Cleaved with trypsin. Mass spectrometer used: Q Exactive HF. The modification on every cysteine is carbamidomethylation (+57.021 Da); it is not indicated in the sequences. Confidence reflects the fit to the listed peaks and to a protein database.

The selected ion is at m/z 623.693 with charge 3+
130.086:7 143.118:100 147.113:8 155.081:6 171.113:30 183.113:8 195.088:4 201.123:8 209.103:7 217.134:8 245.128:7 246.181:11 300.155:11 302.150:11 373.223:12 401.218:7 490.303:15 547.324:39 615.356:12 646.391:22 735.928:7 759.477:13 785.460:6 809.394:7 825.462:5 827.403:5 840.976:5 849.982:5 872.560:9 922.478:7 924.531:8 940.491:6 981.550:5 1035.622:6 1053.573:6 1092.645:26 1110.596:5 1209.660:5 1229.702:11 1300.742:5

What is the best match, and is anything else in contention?
GIEVGLAHGYLLVGPFVK
P(correct): 99%

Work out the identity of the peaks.
a2 143.118, y5 547.324, b2 171.113, y10 1092.645, y6 646.391, y4 490.303, y7 759.477, y11²⁺ 615.356, int. GPF 302.150, b3 300.155, y11 1229.702, y2 246.181, y8 872.560, y1 147.113, int. PF-CO 217.134, y14²⁺ 735.928, int. PF 245.128, int. AH 209.103, int. VGPF 401.218, y1-NH3 130.086, y9 1035.622, int. GP 155.081, y15²⁺ 785.460, y16-H2O²⁺ 840.976, b11 1110.596, y12 1300.742, y16²⁺ 849.982, int. HG 195.088

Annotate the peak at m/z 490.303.
The signal at m/z 490.303 is annotated y4: the last 4 residues (PFVK), charge 1+.

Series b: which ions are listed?
b2, b3 and b11.